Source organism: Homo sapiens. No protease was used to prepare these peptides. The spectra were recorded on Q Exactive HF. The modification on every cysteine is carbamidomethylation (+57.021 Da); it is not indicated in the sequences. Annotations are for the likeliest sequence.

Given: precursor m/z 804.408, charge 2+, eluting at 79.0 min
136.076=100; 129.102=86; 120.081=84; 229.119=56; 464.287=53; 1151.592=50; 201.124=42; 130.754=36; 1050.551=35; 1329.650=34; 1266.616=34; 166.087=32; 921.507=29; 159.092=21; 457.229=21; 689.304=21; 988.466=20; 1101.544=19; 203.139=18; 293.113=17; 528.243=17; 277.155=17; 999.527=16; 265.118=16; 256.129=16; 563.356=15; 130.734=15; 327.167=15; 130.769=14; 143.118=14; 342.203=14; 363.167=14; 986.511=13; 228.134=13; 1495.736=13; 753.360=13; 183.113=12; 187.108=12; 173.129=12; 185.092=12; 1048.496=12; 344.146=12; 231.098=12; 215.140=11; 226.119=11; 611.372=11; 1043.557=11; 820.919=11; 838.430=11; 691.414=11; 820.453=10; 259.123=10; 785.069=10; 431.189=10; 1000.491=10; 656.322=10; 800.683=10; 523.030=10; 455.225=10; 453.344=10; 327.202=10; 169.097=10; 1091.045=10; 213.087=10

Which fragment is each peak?
y1: 166.087
y4: 464.287
y5: 563.356
y6: 691.414
y7: 820.453
y8: 921.507
y9: 1050.551
y10: 1151.592
y11: 1266.616
b2: 229.119
b3: 342.203
b4: 457.229
b12: 1329.650
b12-18^2: 656.322
a2: 201.124
DLD internal: 344.146
immonium F: 120.081

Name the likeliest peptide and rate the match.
{"IDLDTETEQVKGLF": "fairly high"}